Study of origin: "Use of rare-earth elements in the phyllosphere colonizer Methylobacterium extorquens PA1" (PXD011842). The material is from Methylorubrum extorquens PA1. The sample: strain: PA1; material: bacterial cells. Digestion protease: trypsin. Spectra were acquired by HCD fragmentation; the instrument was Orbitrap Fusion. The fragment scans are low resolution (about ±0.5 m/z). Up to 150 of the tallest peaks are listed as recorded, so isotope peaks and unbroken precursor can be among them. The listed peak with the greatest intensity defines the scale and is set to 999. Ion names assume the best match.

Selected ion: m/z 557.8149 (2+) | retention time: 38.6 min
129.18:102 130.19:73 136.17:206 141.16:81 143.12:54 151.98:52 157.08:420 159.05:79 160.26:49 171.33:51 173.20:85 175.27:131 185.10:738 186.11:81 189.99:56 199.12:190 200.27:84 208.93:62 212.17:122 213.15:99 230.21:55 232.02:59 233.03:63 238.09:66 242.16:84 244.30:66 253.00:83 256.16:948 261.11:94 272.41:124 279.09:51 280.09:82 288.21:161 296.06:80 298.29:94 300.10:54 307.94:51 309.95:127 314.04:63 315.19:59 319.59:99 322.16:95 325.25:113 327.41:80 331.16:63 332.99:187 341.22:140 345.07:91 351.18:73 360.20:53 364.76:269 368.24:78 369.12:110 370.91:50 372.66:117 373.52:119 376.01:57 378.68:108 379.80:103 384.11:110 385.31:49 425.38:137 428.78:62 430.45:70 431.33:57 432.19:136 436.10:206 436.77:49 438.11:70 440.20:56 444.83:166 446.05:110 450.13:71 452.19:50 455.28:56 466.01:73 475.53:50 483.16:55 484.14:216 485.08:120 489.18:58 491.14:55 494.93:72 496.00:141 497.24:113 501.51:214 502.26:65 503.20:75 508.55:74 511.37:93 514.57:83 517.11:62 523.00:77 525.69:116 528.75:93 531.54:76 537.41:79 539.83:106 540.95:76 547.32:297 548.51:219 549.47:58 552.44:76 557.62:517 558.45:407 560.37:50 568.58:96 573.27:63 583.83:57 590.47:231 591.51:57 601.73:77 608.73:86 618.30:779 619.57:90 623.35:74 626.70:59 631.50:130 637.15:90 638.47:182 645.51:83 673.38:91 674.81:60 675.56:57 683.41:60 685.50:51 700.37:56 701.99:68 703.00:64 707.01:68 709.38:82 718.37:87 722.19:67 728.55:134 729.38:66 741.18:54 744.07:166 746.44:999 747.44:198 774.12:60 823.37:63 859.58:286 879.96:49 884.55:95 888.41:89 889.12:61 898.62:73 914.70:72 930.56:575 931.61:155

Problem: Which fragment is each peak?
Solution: y7 (746.44); b3 (256.16); y6 (618.30); b2 (185.10); y9 (930.56); a2 or y1-H2O (157.08); y5 (547.32); y8 (859.58); y7 iso1 (747.44); y9 iso1 (931.61); y4 (432.19); y1 (175.27); b4 (369.12); b4-H2O (351.18); b3-H2O (238.09); b7 (683.41)

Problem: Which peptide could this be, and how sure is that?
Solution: IAALQADVASR
ID confidence: 0.99

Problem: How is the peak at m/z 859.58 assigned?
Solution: At m/z 859.58 the ion is y8, which denotes the last 8 residues (LQADVASR), charge 1+.

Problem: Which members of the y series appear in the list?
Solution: y1, y4, y5, y6, y7, y8 and y9.

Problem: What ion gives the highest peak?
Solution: That peak, m/z 746.44, is y7: the last 7 residues (QADVASR), charge 1+.